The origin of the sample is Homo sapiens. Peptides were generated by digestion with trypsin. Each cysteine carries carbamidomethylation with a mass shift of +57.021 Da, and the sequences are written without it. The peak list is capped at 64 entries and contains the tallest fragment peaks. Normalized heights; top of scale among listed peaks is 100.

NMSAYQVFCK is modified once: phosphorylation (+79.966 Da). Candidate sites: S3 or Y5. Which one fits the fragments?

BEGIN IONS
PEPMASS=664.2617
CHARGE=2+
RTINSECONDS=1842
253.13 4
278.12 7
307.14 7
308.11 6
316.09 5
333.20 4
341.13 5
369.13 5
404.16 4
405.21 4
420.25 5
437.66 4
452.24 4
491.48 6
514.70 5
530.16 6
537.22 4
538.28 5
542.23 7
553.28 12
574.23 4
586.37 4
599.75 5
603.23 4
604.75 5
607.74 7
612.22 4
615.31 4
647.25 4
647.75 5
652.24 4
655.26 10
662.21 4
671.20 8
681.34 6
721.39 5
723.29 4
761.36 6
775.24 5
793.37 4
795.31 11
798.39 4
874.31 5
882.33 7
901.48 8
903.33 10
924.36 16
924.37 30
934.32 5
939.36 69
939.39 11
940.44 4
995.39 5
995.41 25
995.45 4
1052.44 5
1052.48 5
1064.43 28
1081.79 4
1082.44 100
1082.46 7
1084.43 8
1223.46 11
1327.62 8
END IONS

site: Y5 | peptide: NMSAY(+79.97)QVFCK. Agreement with b4 at 404.16, y6 at 924.37 and y7 at 995.41 is found for Y5 but not for S3.

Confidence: 99%
Labelled peaks: 307.14 [y2], 316.09 [b3-NH3], 404.16 [b4], 553.28 [y4], 655.26 [p-H2O^2], 681.34 [y5], 775.24 [b6], 874.31 [b7], 924.37 [y6], 995.41 [y7], 1064.43 [y8-H2O], 1082.44 [y8]